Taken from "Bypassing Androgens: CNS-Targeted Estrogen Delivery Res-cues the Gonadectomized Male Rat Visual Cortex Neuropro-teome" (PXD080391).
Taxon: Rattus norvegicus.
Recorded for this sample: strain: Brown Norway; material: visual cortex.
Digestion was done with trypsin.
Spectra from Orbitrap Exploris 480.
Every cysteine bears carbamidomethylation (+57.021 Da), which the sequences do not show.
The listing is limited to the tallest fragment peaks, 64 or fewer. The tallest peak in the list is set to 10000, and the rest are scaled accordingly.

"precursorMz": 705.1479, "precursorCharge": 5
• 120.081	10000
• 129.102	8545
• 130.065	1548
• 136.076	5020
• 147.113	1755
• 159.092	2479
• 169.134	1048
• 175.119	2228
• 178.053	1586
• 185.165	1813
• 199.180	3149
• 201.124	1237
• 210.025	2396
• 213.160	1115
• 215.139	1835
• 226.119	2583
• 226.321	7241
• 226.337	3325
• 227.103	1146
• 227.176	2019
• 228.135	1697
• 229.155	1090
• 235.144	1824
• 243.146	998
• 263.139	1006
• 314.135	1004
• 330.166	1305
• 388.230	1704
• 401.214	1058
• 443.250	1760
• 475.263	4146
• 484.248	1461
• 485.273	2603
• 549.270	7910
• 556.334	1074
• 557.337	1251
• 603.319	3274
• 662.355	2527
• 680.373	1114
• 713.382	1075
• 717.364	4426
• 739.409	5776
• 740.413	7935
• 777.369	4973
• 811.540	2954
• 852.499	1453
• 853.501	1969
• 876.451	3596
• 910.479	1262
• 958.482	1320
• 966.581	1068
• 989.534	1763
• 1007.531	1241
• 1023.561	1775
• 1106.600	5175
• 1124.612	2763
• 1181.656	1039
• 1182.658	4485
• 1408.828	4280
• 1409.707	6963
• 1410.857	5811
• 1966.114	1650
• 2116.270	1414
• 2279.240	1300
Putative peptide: NKGPSPVSSEGIKDFFSMKPEWENLNQSNVR
ID confidence: very likely, 90%
Modified residues: none
Formula: C154H237N43O50S
Mass error: -0.4 ppm
Bonds covered: 8 of 30
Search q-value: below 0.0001
Protein: Solute carrier family 12 member 5 (Slc12a5, Q63633)
Measured neutral mass: 3520.703 Da
Fragment ions:
imm(F)	120.081
y6	717.364
y4	475.263
y5	603.319
b2-NH3	226.119
b7-H2O	662.355
imm(W)	159.092
y1	175.119
y3	388.230
b5	484.248
b7	680.373
b2	243.146
Probably mixed in: VYSPHVLNLTLVDLPGM(ox)TK [z=3] - y1 147.113, b2 263.139, y5 549.270, y8 876.451, b8 910.479, y9 989.534, b9 1023.561, b10 1124.612